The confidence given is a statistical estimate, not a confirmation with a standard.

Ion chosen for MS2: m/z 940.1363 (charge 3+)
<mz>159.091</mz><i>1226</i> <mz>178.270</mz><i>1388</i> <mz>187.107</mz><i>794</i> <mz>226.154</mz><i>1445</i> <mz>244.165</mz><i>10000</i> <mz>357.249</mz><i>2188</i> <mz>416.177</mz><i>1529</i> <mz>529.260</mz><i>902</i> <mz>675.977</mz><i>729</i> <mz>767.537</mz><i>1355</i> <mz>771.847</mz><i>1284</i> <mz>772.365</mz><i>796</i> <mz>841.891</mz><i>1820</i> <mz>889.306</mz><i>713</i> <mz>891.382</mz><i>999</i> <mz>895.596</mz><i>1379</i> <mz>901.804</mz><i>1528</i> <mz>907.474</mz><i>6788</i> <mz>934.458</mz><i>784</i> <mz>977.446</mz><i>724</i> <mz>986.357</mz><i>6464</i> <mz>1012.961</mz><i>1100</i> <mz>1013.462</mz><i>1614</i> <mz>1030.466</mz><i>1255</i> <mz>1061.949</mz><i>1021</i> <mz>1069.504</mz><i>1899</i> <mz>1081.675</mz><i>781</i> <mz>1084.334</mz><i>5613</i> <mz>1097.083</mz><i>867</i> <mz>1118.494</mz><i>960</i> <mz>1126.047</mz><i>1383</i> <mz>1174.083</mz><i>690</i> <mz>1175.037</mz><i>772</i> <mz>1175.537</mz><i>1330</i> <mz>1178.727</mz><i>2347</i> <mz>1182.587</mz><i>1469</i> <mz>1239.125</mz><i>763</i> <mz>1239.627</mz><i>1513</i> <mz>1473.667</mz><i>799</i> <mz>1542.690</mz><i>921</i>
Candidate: ASQELKDEEKDAES[+79.9663]PWQAILLLPK 0.99
Modified residues: phosphorylation on S14
Formula: C122H197N30O44P
Monoisotopic mass: 2817.3838 Da
Error: +1.2 ppm
Share of listed intensity explained: 69%
Cleavages seen: 13 of 23
Observed mass: 2817.387 Da
Residues the ladder does not order: A1-E4, K6-E9, K10-E13, P23-K24
Identified fragments: 244.165 (y2) | 357.249 (y3) | 767.537 (y7) | 895.596 (y8) | 1081.675 (y9) | 1178.727 (y10) | 416.177 (b4) | 529.260 (b5) | 1030.466 (b9) | 1473.667 (b13) | 1061.949 (b18 2+) | 1118.494 (b19 2+) | 1175.037 (b20 2+) | 226.154 (y2-H2O) | 1542.690 (b14-H3PO4) | 771.847 (b14-H3PO4 2+) | 977.446 (b17-H3PO4 2+) | 1012.961 (b18-H3PO4 2+) | 1069.504 (b19-H3PO4 2+) | 1126.047 (b20-H3PO4 2+) | 1182.587 (b21-H3PO4 2+) | 1239.125 (b22-H3PO4 2+) | 907.474 (parent-H3PO4 3+) | 934.458 (parent-NH3 3+) | 159.091 (immonium W) | 1013.462 (b18-H3PO4 2+ isotope) | 1175.537 (b20 2+ isotope) | 1239.627 (b22-H3PO4 2+ isotope)

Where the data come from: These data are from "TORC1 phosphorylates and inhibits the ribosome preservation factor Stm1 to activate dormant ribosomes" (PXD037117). Species in the dataset: Saccharomyces cerevisiae and Homo sapiens. Conditions of this sample: extract: phosphopeptides (Fe(III)-IMAC enrichment). The spectra were recorded on Orbitrap Fusion Lumos.